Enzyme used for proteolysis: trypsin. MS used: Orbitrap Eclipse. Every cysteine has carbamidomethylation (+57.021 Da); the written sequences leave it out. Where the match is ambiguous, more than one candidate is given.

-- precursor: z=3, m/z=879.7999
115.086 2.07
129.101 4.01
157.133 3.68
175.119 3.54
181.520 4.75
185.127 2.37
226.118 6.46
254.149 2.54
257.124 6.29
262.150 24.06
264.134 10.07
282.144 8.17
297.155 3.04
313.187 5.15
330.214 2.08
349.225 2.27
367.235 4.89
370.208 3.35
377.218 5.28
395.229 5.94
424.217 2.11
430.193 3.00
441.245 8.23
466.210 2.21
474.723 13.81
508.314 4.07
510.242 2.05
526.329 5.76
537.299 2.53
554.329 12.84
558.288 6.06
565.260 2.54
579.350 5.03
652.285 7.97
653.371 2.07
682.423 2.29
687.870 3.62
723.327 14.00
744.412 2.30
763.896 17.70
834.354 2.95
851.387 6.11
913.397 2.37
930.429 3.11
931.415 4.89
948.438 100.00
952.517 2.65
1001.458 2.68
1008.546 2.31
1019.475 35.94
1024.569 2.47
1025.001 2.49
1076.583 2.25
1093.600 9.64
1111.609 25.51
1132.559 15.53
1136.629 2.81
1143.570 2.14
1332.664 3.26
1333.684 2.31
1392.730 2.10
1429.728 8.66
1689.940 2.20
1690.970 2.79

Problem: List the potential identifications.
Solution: ALQQLKPTSGSPPSLLAPQASTSDSR (confidence 99%)

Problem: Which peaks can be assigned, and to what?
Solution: 157.133 a2, 175.119 y1, 185.127 b2, 226.118 internal-PQ, 257.124 internal-QQ, 262.150 y2, 264.134 internal-SPP-H2O, 282.144 internal-SPP, 297.155 internal-APQ, 313.187 b3, 370.208 internal-LQQ, 395.229 internal-PPSL, 424.217 b4-NH3, 430.193 internal-PTSGS, 441.245 b4, 466.210 y9-NH3++, 474.723 y9++, 508.314 internal-PPSLL, 510.242 y10++, 537.299 b5-NH3, 554.329 b5, 565.260 y5, 579.350 internal-PPSLLA, 652.285 y6, 682.423 b6, 687.870 b14-H2O++, 723.327 y7, 744.412 b15-H2O++, 763.896 y15++, 834.354 y8-NH3, 851.387 y8, 930.429 y9-H2O, 931.415 y9-NH3, 948.438 y9, 1001.458 y10-H2O, 1019.475 y10, 1024.569 b10, 1093.600 b11-H2O, 1111.609 b11, 1132.559 y11, 1332.664 y13, 1392.730 b14, 1429.728 y14, 1689.940 b17

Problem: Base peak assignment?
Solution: Peak m/z 948.438 -> y9: the last 9 residues (PQASTSDSR), charge 1+.

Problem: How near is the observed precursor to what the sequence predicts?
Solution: Computed m/z 879.7996, giving +0.3 ppm error.

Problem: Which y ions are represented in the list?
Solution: y1, y2, y5, y6, y7, y8, y9, y10, y11, y13, y14 and y15.

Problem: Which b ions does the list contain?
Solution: b2, b3, b4, b5, b6, b10, b11, b14 and b17.